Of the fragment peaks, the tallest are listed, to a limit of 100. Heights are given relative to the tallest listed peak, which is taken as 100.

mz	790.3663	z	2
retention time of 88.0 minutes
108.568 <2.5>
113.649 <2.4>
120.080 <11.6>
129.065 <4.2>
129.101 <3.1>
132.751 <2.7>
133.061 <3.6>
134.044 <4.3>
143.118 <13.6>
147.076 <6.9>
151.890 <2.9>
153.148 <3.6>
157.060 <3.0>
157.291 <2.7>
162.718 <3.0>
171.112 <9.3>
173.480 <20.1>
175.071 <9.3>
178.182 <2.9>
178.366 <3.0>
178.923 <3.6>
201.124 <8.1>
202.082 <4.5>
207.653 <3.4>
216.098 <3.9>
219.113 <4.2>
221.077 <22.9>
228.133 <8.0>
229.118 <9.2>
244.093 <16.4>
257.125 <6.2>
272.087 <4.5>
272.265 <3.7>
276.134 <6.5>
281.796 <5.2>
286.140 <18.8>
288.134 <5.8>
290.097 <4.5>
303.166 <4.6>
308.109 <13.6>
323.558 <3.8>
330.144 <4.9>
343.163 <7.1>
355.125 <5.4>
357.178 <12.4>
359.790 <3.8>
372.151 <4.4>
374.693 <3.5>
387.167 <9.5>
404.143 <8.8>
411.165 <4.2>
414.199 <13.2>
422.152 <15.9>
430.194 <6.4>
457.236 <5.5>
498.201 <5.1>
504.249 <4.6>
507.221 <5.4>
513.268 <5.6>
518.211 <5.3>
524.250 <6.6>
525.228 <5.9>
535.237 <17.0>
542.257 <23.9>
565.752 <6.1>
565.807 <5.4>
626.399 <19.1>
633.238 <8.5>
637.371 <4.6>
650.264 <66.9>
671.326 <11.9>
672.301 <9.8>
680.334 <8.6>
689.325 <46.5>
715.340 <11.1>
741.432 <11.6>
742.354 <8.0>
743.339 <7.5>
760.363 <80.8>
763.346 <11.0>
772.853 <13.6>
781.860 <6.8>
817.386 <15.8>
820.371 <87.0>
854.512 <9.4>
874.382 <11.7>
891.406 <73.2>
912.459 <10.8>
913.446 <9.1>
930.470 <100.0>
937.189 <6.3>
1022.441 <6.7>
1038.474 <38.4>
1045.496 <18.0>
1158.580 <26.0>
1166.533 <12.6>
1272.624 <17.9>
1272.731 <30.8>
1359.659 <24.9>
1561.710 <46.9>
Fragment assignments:
- y1 +D, 134.044
- y2 +S, 221.077
- y3 +S, 308.109
- y4 +N, 422.152
- y5 +L, 535.237
- y6 +D, 650.264
- y7 +L, 763.346
- y8 +G, 820.371
- y9 +A, 891.406
- y10 +F, 1038.474
- y11 +Q, 1166.533
- b2 +GL, 171.112
- b3 +D, 286.140
- b4 +Q, 414.199
- b5 +Q, 542.257
- b6 +F, 689.325
- b7 +A, 760.363
- b8 +G, 817.386
- b9 +L, 930.470
- b10 +D, 1045.496
- b11 +L, 1158.580
- b12 +N, 1272.624
- b13 +S, 1359.659
- y3-18, 290.097
- y4-18, 404.143
- y5-17, 518.211
- y6-17, 633.238
- y9-17, 874.382
- b5-18, 524.250
- b5-17, 525.228
- b6-17, 672.301
- b7-18, 742.354
- b7-17, 743.339
- b9-18, 912.459
- b9-17, 913.446
- a2, 143.118
- parent-17(2+), 781.860
- internal AG, 129.065
- internal SS-28, 147.076
- internal SS-18, 157.060
- internal SS, 175.071
- internal LD-28, 201.124
- internal NS, 202.082
- internal DQ-28, 216.098
- internal FA, 219.113
- internal LN, 228.133
- internal LD, 229.118
- internal DQ, 244.093
- internal QQ, 257.125
- internal QF, 276.134
- internal DLN, 343.163
- internal LDQ, 357.178
- internal DQQ, 372.151
- internal DLNS, 430.194
- immonium F, 120.080
Best candidate: GLDQQFAGLDLNSSD
Match confidence: high, 99%
Mods: none
Chemical formula: C66H102N18O27
Monoisotopic mass: 1578.7162 Da
Error: +1.2 ppm
Matched intensity: 75%
Backbone bonds with an ion: 13 of 14
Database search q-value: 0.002
Precursor neutral mass: 1578.718 Da
Stretches of unproven order: G1-L2

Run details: The sample derives from Homo sapiens. Protease treatment was omitted before the peptides were measured. The instrument used was Orbitrap Fusion.